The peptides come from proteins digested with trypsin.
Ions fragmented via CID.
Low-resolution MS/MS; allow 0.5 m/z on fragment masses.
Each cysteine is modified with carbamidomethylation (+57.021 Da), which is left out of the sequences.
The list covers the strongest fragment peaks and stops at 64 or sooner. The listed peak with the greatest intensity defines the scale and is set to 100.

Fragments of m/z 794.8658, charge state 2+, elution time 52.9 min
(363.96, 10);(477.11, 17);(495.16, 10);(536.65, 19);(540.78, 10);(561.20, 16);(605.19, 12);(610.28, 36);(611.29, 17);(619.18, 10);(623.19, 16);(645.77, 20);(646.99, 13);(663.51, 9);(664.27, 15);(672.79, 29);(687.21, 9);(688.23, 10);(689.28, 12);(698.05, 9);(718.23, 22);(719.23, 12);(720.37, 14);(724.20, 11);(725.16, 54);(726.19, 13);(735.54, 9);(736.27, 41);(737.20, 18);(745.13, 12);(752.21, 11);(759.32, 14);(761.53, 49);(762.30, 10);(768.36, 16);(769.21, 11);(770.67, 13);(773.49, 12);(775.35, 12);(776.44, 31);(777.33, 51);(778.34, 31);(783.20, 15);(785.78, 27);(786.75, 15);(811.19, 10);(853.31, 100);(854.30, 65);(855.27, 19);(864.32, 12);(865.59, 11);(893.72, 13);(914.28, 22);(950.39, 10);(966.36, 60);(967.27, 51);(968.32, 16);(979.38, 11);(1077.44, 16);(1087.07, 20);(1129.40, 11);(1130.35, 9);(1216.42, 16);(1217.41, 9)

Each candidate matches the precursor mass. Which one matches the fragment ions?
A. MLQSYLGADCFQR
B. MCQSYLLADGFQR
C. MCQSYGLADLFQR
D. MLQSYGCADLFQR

Answer: A (MLQSYLGADCFQR). Match counts for b and y ions: 11 for A, 2 for B, 0 for C and 5 for D.

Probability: 0.99
Assignments: y4 610.28, y5 +D 725.16, y7 +GA 853.31, y8 +L 966.36, y9 +Y 1129.40, y10 +S 1216.42, y11^2 +Q 672.79, b5 623.19, b6 +L 736.27, b8 +GA 864.32, b9 +D 979.38, b5-H2O 605.19, b6-H2O 718.23, b7-H2O 775.35, prec-H2O^2 785.78, y4 iso1 611.29, y5 iso1 726.19, b6 iso1 737.20, y7 iso1 854.30, y9 iso1 1130.35, y10 iso1 1217.41